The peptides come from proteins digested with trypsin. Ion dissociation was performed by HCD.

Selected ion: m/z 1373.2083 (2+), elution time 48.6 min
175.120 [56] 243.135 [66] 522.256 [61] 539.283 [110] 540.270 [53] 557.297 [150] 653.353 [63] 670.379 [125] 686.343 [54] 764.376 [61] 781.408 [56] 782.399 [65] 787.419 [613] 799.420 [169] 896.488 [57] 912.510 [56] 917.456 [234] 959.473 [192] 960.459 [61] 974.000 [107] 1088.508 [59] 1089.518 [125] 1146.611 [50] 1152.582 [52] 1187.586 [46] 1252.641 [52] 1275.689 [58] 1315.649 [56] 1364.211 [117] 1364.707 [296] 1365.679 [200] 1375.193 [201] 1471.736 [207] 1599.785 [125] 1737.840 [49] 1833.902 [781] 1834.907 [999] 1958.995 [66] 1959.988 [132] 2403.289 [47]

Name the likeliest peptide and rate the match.
LELSNLEIPHQGVQVEGDGFSHAIR
ID confidence: 99%

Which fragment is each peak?
175.120 = y1, 787.419 = y7, 959.473 = y9, 1088.508 = y10, 1187.586 = y11, 1315.649 = y12, 1471.736 = y14, 1599.785 = y15, 1833.902 = y17, 917.456 = y17++, 974.000 = y18++, 243.135 = b2, 557.297 = b5, 670.379 = b6, 799.420 = b7, 912.510 = b8, 1146.611 = b10, 1958.995 = b18, 539.283 = b5-H2O, 540.270 = b5-NH3, 653.353 = b6-NH3, 781.408 = b7-H2O, 782.399 = b7-NH3, 1364.211 = precursor-H2O++, 1364.707 = precursor-NH3++, 1834.907 = y17 iso1, 1959.988 = b18 iso1

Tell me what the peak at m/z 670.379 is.
The peak at m/z 670.379 is b6: the first 6 residues (LELSNL), charge 1+.

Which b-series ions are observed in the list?
b2, b5, b6, b7, b8, b10 and b18.

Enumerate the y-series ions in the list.
y1, y7, y9, y10, y11, y12, y14, y15, y17 and y18.

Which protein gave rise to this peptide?
Mediator of RNA polymerase II transcription subunit 14 (MED14, O60244), residues 659 to 683.